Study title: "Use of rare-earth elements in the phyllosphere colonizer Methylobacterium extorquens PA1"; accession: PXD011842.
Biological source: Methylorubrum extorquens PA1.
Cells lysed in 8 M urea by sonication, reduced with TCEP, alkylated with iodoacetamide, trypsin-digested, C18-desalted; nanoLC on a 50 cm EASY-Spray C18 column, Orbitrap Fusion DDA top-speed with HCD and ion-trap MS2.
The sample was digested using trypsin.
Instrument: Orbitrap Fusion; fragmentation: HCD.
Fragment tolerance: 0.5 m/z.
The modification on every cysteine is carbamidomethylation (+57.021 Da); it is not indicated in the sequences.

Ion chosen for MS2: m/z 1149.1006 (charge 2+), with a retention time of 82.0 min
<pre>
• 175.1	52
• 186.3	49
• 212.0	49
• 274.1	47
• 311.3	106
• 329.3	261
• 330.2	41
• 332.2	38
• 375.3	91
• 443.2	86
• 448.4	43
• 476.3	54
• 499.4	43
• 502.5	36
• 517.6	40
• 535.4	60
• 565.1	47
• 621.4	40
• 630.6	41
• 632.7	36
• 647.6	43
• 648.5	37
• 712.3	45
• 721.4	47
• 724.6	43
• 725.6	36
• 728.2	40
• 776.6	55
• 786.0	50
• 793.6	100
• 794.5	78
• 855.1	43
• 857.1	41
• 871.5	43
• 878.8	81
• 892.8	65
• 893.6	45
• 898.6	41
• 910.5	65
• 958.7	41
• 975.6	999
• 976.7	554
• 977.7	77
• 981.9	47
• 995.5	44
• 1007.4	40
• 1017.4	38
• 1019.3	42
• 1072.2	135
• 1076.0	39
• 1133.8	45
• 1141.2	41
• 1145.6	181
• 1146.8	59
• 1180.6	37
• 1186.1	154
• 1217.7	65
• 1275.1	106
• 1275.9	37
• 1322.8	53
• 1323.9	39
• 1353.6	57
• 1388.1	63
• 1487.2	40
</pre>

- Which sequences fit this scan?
  1. ATPYNTYVIEGLPPGPIANPGR 99%

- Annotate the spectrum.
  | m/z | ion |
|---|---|
| 175.1 | y(1) |
| 311.3 | y(3)-H2O |
| 329.3 | y(3) |
| 443.2 | y(4) |
| 630.6 | b(6)-H2O |
| 724.6 | y(7) |
| 793.6 | b(7)-H2O |
| 878.8 | y(9) |
| 910.5 | b(8) |
| 958.7 | y(10)-NH3 |
| 975.6 | y(10) |
| 976.7 | y(10) 13C |
| 1145.6 | y(12) |
| 1146.8 | y(12) 13C |
| 1322.8 | b(12) |
| 1323.9 | b(12) 13C |

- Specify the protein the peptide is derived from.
  Endolytic murein transglycosylase (mltG, A0A1P8QKY2), residues 306 to 327.

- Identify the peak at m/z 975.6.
  Identity of m/z 975.6: y(10) - the last 10 residues (PPGPIANPGR), charge 1+.

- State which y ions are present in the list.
  y1, y3, y4, y7, y9, y10 and y12.